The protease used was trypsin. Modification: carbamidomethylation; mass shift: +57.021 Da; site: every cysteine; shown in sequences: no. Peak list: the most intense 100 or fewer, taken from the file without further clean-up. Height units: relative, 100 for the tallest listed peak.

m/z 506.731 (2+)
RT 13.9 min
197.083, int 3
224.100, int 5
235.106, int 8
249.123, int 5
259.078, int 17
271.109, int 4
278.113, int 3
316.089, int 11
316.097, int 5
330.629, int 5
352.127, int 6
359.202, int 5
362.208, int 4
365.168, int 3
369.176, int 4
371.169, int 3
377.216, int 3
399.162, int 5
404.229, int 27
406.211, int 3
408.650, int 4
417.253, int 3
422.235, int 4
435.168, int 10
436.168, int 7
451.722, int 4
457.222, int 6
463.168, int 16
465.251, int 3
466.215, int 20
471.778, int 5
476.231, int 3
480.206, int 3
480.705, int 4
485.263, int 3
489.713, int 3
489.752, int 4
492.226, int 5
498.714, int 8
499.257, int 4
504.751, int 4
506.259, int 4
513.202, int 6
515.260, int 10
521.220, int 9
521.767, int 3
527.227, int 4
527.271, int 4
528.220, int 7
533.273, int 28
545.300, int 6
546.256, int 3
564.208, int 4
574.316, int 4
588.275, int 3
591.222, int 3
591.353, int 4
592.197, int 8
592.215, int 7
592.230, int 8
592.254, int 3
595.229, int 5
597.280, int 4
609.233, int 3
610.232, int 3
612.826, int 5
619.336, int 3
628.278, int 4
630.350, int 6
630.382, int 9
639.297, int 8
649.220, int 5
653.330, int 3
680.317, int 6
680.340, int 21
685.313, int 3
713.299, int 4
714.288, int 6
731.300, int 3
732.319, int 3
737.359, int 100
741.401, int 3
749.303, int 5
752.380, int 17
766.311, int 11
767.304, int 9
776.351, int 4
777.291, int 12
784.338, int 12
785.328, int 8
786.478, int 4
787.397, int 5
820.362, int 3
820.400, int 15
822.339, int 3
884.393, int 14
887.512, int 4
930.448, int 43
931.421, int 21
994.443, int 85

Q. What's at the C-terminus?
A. Residue: lysine (K).

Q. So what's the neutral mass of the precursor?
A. By the relation M = (m/z − 1.00728) × 2, M is 1011.447 Da.

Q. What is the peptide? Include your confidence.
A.
1. QM[Oxidation]GFEWAK (confident, 99%)

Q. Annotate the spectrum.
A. 737.359 [y(6)], 533.273 [y(4)], 404.229 [y(3)], 680.340 [y(5)], 259.078 [b(2)-NH3], 463.168 [b(4)-NH3], 820.400 [y(7)-CH4SO], 884.393 [y(7)], 515.260 [y(4)-H2O], 316.097 [b(3)-NH3], 591.222 [b(5)-H2O], 609.233 [b(5)]

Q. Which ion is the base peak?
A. The peak at m/z 737.359 belongs to y(6), i.e. the last 6 residues (GFEWAK), charge 1+.

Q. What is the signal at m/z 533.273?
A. Identity of m/z 533.273: y(4) - the last 4 residues (EWAK), charge 1+.